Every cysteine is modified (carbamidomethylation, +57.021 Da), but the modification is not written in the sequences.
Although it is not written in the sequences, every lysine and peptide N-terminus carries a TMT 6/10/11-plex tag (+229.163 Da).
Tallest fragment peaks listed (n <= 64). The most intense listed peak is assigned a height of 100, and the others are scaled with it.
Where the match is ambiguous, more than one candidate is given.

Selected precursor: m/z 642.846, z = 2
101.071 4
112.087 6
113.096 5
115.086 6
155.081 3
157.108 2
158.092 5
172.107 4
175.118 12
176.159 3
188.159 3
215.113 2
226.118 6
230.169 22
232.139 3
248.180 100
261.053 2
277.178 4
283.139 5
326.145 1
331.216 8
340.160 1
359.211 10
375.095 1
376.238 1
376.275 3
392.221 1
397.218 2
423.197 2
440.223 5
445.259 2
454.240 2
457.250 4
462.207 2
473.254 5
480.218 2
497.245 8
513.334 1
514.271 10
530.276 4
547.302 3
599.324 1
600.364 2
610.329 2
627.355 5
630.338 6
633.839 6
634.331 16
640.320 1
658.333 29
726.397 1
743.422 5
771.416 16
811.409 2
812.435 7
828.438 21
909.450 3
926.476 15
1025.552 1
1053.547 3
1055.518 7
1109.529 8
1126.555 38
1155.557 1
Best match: ENGQIGPQGR
Estimated probability: 99%
PTMs: only the fixed ones; Molecular formula: C50[13C]4H90N17[15N]O18; Theoretical neutral mass: 1283.6785 Da; Share of listed intensity explained: 56%; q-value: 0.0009; Source protein: Fibrillar collagen NC1 domain-containing protein (NEMVEDRAFT_v1g205652, A7S288); Residues: 513-522; Peptide ends: one end was not made by the enzyme; Residues the ladder does not order: P7-Q8
Assignments: immonium Q (101.071), immonium R-17 (112.087), int. GP (155.081), y1-18 (157.108), y1-17 (158.092), y1 (175.118), y2-17 (215.113), int. PQ (226.118), tag ion (230.169), y2 (232.139), int. GPQ (283.139), a1 (331.216), int. GPQG (340.160), b1 (359.211), y4-17 (440.223), a2 (445.259), y4 (457.250), b2 (473.254), y5-17 (497.245), y5 (514.271), b3 (530.276), y6-17 (610.329), y6 (627.355), a4 (630.338), p-18^2 (633.839), p-17^2 (634.331), b4-18 (640.320), b4 (658.333), a5 (743.422), b5 (771.416), b6-17 (811.409), y8 (812.435), b6 (828.438), y9-17 (909.450), y9 (926.476), a8 (1025.552), b8 (1053.547)

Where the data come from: Organism of origin: Nematostella vectensis. The sample: material: decellularized mesoglea (extracellular matrix). The digesting enzyme was trypsin. Measurements were performed with Q Exactive as the instrument.